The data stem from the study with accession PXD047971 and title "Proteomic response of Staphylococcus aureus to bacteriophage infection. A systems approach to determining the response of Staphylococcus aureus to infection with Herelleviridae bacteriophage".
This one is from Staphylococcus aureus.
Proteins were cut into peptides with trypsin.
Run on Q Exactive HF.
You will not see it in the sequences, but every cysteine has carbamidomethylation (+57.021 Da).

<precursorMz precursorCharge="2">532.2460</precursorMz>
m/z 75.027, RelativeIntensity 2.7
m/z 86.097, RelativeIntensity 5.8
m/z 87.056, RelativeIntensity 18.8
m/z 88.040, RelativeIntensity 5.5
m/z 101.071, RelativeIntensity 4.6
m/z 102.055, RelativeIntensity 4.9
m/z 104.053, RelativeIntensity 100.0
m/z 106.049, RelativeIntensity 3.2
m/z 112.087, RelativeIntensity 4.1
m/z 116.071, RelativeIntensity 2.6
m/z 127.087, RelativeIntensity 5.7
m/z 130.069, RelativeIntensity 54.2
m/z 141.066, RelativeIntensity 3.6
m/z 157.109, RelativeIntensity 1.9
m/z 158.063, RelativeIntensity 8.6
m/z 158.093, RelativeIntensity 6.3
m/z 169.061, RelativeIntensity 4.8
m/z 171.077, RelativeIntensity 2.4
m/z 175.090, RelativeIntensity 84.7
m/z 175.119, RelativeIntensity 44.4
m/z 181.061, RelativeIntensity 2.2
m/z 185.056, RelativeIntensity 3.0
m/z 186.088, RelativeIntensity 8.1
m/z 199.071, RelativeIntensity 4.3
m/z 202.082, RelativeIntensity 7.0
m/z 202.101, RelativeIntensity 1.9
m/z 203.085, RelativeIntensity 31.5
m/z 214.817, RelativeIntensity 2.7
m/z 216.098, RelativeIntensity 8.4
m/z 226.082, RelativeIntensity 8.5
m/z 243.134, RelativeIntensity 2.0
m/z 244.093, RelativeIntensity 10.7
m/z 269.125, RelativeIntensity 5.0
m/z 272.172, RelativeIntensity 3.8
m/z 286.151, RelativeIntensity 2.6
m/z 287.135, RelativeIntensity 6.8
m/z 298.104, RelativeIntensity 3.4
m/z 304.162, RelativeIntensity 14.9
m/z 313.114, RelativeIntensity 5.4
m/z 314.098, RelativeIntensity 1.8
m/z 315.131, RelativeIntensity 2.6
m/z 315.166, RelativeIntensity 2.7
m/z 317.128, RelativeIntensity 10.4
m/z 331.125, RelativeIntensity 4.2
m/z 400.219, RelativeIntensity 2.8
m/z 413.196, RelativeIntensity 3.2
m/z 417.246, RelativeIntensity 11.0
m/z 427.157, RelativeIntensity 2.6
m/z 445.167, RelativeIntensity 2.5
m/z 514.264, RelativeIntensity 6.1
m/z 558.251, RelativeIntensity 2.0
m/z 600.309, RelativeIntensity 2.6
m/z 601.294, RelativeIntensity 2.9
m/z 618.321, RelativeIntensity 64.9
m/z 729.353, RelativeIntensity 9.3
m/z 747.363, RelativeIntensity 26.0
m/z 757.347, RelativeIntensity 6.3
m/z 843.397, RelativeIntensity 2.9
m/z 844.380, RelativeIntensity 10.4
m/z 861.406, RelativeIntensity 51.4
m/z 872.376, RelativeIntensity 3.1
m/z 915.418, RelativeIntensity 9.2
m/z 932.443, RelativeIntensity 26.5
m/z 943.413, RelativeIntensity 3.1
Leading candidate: MANESNIER (confidence 0.99)
PTMs: none
Protein: Large ribosomal subunit protein uL13 (rplM, Q99S51)
Location: 6-14
Protein's organism: Staphylococcus aureus
Termini: one end was not made by the enzyme
Order not fixed by the main ion series: S5-N6
Peaks accounted for: Imm-L/I = 86.097, Imm-N = 87.056, Imm-E = 102.055, Imm-M = 104.053, Imm-R-17 = 112.087, y1-18 = 157.109, y1-17 = 158.093, a2 = 175.090, y1 = 175.119, int AN = 186.088, int SN = 202.082, b2 = 203.085, int NE-28 = 216.098, int NE-18 = 226.082, int IE = 243.134, int NE = 244.093, y2-18 = 286.151, y2-17 = 287.135, y2 = 304.162, int NES-18 = 313.114, int ANE = 315.131, int SNI = 315.166, b3 = 317.128, int NES = 331.125, y3-17 = 400.219, y3 = 417.246, int NESN = 445.167, y4-17 = 514.264, y5-18 = 600.309, y5-17 = 601.294, y5 = 618.321, y6-18 = 729.353, y6 = 747.363, y7-18 = 843.397, y7-17 = 844.380, y7 = 861.406, y8-17 = 915.418, y8 = 932.443